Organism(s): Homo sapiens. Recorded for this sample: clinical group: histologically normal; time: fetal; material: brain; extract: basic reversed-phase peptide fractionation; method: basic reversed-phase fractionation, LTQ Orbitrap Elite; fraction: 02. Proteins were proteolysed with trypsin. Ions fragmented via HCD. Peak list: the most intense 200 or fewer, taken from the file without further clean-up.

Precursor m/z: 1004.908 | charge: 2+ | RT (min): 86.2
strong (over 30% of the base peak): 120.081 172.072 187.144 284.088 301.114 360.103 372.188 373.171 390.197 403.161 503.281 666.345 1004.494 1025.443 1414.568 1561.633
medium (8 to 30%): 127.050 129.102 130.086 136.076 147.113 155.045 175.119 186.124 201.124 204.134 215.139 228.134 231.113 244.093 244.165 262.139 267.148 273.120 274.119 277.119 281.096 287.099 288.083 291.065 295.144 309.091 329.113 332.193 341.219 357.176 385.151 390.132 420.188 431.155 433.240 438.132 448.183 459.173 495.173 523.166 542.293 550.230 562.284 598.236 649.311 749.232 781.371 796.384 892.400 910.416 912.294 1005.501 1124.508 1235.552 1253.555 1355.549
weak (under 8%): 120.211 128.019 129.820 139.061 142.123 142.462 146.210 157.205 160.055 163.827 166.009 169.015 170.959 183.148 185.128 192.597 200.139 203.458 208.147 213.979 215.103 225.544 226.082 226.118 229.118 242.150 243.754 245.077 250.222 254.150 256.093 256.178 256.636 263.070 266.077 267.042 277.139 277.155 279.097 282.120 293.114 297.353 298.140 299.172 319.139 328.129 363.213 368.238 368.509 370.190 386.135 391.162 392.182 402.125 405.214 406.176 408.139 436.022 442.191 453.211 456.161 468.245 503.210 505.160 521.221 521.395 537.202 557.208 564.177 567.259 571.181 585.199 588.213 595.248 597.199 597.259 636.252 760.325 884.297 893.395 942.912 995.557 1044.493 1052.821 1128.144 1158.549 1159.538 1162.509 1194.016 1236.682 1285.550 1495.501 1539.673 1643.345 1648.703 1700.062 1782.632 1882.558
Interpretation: GNEFFC[Carbamidomethyl]EVDEDYIQDK picked at isotope +1 (90%)
Mods: carbamidomethylation on C6
Chemical formula: C87H122N20O33S
Calculated mass: 2006.8204 Da
Cleavages seen: 14 of 15
Organism: Homo sapiens
Observed mass: 2007.801 Da (M+1 peak)
Stretches of unproven order: G1-N2
Assigned peaks: b(3) = 301.114, b(2) = 172.072, y(3) = 390.197, b(3)-NH3 = 284.088, Imm-F = 120.081, y(5) = 666.345, y(8) = 1025.443, y(4) = 503.281, y(3)-NH3 = 373.171, y(3)-H2O = 372.188, int. DED = 360.103, y(2) = 262.139, b(2)-NH3 = 155.045, y(1)-H2O = 129.102, y(1) = 147.113, int. FF-CO = 267.148, y(9) = 1124.508, y(6) = 781.371, b(4)-NH3 = 431.155, int. DEDY = 523.166, int. NE = 244.093, a(4) = 420.188, y(7) = 910.416, int. EF = 277.119, y(10) = 1253.555, b(4) = 448.183, y(1)-NH3 = 130.086, int. EDY-H2O = 390.132, int. EV-CO = 201.124, int. FF = 295.144, y(7)-H2O = 892.400, int. IQD = 357.176, Imm-Y = 136.076, int. VDED = 459.173, a(3) = 273.120, y(10)-H2O = 1235.552, int. EV = 229.118, int. NEF = 391.162, a(5) = 567.259, int. DE = 245.077, b(5) = 595.248, int. EDY = 408.139, int. DYI = 392.182, int. EDYI = 521.221, int. NE-H2O = 226.082, int. IQ = 242.150, int. YIQ = 405.214, int. VD = 215.103, int. YI = 277.155, y(7)-H2O isotope = 893.395, int. DY = 279.097